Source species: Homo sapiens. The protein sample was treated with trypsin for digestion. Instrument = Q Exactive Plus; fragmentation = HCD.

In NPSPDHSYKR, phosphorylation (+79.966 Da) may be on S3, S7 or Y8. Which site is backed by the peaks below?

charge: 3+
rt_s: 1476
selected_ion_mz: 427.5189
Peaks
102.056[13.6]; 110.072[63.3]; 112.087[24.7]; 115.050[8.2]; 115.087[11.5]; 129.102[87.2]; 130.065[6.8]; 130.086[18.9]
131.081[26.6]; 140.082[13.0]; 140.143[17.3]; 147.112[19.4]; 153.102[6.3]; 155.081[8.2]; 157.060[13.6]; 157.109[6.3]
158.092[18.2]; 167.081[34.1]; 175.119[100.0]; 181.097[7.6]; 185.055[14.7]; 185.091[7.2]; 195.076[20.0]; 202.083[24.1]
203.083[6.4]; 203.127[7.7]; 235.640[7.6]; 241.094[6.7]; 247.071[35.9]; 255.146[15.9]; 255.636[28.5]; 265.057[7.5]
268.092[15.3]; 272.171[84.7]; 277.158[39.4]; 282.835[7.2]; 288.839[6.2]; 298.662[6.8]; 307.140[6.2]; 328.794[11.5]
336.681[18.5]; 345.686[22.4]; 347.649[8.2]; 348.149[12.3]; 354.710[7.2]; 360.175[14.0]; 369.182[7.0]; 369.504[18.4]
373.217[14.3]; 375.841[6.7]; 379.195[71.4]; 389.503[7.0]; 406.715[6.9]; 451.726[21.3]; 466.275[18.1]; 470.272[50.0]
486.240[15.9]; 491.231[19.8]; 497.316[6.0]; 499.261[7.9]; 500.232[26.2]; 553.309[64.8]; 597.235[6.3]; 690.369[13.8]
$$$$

The site that agrees with y4++ at 277.158, y5++ at 345.686 and y4 at 553.309 is S3 and not S7. Modification at S3 explains y4++ at 277.158, y5++ at 345.686 and y4 at 553.309; modification at Y8 does not. The modification lies on S3, hence NPS(+79.97)PDHSYKR.

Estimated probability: 99%
Identified fragments:
  175.119 y1 +R
  466.275 y3 +YK
  553.309 y4 +S
  277.158 y4++
  690.369 y5 +H
  345.686 y5++
  451.726 y7++ +PD
  389.503 y9+++ +PS(+79.97)
  157.109 y1-H2O
  158.092 y1-NH3
  336.681 y5-H2O++
  486.240 y8-H3PO4++
  195.076 b2-NH3
  379.195 internal SYK
  110.072 imm(H)
  112.087 imm(R-NH3)